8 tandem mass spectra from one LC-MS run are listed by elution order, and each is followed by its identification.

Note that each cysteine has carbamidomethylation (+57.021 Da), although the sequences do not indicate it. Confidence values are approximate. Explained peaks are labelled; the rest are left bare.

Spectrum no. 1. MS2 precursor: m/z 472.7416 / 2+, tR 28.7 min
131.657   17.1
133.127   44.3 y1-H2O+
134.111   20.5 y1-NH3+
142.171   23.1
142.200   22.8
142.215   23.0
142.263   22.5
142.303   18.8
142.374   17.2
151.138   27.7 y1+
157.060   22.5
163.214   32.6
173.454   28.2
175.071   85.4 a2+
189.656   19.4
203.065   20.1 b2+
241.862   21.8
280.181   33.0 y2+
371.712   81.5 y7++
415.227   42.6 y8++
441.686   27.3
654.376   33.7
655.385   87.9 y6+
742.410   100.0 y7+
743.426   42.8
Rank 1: DSSGGK(+4)EEK(+4)
Confidence in the match: 99%
Modifications: a SILAC label on K6 and a SILAC label on K9
Formula: C36H53[2H]8N11O18
Calculated monoisotopic mass: 943.4698 Da
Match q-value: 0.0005

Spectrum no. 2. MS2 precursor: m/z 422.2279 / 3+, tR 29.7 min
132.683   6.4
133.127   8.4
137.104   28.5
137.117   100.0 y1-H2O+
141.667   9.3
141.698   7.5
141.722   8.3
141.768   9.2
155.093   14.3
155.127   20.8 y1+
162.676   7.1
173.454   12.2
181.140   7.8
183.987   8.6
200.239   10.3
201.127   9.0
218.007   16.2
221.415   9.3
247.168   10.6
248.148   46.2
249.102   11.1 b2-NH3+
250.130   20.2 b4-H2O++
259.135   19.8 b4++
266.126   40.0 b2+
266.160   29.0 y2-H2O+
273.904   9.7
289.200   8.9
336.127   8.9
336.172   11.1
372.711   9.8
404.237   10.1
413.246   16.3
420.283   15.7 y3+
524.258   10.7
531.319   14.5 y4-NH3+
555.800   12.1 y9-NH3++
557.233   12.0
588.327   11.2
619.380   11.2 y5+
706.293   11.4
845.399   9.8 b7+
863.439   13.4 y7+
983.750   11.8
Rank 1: HQK(+8)DEAQK(+8)EK(+8)
Confidence in the match: 99%
Modifications: a heavy SILAC label on K3, a heavy SILAC label on K8 and a heavy SILAC label on K10
Formula: C33[13C]18H85N11[15N]6O19
Calculated monoisotopic mass: 1263.6634 Da
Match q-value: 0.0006

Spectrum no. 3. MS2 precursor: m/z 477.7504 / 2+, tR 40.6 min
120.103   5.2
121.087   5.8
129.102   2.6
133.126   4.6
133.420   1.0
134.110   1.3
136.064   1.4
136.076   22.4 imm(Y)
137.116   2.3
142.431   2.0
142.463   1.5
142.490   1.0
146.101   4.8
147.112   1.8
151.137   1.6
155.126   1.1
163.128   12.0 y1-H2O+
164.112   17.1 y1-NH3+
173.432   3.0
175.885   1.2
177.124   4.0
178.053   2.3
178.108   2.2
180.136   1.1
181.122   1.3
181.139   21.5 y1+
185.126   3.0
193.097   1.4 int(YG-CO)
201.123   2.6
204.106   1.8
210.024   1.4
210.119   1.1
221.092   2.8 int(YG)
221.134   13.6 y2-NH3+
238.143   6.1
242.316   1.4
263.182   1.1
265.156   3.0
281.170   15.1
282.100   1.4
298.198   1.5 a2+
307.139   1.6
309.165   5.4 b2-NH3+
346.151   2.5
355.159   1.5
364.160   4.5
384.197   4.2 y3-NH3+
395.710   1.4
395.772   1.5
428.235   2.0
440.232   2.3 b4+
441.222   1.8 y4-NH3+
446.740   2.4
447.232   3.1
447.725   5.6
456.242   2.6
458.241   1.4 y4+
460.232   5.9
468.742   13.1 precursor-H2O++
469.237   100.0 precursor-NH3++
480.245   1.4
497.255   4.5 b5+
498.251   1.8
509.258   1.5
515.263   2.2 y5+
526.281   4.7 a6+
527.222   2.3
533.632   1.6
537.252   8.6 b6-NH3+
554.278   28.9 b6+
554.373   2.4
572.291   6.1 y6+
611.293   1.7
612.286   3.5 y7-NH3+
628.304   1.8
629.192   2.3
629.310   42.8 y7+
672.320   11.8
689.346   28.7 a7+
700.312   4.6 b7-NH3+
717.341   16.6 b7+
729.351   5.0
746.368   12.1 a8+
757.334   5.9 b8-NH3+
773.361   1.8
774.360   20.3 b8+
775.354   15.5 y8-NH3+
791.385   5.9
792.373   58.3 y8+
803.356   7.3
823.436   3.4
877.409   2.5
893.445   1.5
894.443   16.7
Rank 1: R(+6)YGGGGYGR(+6)
Confidence in the match: 99%
Modifications: a heavy SILAC label on R1 and a heavy SILAC label on R9
Formula: C28[13C]12H59N15O12
Calculated monoisotopic mass: 953.4870 Da
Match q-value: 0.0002

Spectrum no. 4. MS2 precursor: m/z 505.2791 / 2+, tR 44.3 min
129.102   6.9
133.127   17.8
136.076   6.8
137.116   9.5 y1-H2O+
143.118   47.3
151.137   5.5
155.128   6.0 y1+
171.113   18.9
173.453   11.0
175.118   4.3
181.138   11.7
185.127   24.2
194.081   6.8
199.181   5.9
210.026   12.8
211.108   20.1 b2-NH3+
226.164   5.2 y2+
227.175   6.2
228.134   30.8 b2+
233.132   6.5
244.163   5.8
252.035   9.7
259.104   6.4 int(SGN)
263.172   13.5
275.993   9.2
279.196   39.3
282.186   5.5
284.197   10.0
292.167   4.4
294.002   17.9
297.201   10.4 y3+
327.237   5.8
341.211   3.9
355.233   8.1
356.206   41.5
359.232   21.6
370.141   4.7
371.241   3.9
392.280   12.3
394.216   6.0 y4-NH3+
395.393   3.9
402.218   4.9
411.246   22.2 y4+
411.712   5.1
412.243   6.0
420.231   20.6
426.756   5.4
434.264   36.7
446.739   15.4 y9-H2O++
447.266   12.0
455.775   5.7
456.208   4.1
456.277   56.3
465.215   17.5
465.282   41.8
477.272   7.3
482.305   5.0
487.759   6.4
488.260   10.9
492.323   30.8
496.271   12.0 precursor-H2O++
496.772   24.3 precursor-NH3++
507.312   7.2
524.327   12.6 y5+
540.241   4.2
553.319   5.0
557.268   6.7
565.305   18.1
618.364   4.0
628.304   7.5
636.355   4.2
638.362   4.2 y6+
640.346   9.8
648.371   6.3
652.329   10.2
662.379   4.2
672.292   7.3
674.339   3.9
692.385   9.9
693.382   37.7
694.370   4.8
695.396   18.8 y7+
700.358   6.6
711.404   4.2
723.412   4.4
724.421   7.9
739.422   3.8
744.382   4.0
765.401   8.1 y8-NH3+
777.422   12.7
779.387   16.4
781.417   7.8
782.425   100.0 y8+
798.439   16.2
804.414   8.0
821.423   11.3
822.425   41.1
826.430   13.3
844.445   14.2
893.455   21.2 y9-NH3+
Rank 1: VQSGNINAAK(+8)
Confidence in the match: 99%
Modifications: a heavy SILAC label on K10
Formula: C35[13C]6H72N12[15N]2O15
Calculated monoisotopic mass: 1008.5444 Da
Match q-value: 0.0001

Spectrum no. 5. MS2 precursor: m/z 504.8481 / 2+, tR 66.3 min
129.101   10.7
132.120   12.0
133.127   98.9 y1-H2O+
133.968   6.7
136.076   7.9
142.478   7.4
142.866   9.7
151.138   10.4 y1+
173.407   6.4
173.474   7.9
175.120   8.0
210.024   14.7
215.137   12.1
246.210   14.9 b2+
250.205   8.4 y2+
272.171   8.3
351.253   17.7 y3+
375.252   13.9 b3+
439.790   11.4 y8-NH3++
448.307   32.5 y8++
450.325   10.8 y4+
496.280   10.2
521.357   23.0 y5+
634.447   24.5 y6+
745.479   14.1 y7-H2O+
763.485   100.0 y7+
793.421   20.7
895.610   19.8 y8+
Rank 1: IK(+4)EIAVTVK(+4)
Confidence in the match: 99%
Modifications: a SILAC label on K2 and a SILAC label on K9
Formula: C46H77[2H]8N11O13
Calculated monoisotopic mass: 1007.6830 Da
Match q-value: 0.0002

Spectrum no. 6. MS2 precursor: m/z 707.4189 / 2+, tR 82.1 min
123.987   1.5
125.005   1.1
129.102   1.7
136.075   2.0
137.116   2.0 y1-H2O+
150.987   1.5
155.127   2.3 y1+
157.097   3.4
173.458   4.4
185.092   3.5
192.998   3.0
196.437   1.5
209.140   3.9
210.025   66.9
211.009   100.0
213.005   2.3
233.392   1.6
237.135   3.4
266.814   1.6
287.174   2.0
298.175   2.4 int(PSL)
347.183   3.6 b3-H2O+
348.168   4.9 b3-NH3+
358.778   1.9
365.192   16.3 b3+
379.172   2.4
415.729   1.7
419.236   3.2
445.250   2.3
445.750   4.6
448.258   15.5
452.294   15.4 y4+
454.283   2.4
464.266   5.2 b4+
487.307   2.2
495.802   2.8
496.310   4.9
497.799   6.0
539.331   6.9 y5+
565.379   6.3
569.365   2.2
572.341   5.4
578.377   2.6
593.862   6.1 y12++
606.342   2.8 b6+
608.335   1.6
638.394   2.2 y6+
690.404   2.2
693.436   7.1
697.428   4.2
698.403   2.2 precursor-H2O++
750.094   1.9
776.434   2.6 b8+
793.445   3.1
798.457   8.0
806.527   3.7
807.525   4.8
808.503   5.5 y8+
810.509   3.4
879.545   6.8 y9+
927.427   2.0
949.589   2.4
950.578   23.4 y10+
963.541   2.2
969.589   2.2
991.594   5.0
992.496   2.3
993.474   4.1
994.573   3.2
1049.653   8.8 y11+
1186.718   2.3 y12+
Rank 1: LNHVAAGLVSPSLK(+8)
Confidence in the match: 99%
Modifications: a heavy SILAC label on K14
Formula: C57[13C]6H108N16[15N]2O18
Calculated monoisotopic mass: 1412.8231 Da
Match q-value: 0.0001

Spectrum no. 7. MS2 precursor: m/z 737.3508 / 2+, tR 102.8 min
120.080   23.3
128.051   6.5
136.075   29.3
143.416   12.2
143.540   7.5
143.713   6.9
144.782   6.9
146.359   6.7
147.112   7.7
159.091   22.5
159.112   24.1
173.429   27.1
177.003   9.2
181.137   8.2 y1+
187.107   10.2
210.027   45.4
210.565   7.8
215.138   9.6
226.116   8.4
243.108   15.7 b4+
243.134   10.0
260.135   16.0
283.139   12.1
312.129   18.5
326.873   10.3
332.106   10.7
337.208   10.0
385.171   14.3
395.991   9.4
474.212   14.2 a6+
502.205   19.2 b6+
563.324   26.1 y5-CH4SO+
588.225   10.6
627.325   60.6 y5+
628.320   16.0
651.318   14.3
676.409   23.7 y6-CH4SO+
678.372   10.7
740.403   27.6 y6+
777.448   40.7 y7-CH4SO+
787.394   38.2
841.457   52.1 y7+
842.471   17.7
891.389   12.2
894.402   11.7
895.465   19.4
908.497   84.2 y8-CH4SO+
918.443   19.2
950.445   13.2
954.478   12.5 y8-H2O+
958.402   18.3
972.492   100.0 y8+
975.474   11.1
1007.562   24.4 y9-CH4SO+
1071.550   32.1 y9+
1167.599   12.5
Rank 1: AGGGCVMTIGEM(ox)LR(+6)
Confidence in the match: 99%
Modifications: oxidation on M12 and a heavy SILAC label on R14
Formula: C52[13C]6H102N18O20S3
Calculated monoisotopic mass: 1472.6881 Da
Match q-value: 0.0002

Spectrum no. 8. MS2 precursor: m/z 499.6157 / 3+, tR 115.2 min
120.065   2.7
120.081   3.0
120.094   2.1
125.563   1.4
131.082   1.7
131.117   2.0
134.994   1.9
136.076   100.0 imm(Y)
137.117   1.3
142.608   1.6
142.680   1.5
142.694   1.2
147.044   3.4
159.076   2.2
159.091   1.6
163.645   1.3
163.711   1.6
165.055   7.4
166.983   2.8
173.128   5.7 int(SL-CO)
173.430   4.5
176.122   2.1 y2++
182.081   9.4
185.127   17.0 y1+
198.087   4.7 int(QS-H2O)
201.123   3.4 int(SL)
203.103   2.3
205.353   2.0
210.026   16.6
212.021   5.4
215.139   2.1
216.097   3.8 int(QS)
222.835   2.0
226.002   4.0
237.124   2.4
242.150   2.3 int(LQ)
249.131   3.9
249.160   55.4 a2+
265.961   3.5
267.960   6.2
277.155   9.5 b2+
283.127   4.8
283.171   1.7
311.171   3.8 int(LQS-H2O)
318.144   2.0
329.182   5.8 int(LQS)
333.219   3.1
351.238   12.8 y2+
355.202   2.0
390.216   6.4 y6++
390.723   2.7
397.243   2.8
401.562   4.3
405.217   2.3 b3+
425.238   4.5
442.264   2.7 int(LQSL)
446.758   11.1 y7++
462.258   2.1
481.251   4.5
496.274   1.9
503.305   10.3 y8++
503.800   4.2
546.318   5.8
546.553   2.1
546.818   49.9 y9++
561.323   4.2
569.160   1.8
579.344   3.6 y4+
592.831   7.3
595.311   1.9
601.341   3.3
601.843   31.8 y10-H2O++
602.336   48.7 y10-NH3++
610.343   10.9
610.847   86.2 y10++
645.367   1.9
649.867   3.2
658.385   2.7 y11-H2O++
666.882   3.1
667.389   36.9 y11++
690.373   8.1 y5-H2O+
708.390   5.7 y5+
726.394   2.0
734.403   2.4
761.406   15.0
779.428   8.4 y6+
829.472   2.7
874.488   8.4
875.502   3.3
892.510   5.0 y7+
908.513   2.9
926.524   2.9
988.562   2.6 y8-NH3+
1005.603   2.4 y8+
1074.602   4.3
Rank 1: YLQSLLAEVER(+10)R(+10)
Confidence in the match: 99%
Modifications: a heavy SILAC label on R11 and a heavy SILAC label on R12
Formula: C53[13C]12H109N11[15N]8O20
Calculated monoisotopic mass: 1495.8262 Da
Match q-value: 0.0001

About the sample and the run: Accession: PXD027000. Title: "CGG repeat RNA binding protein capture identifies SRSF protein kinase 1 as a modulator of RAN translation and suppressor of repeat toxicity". Derived from Homo sapiens. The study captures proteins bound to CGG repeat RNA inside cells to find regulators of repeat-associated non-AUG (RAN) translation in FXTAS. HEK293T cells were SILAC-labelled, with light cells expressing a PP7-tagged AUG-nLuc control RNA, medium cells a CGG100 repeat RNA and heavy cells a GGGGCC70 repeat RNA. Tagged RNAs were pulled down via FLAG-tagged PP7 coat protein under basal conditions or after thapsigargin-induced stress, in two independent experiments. The digestion used trypsin. Spectra were recorded on Orbitrap Fusion using HCD fragmentation.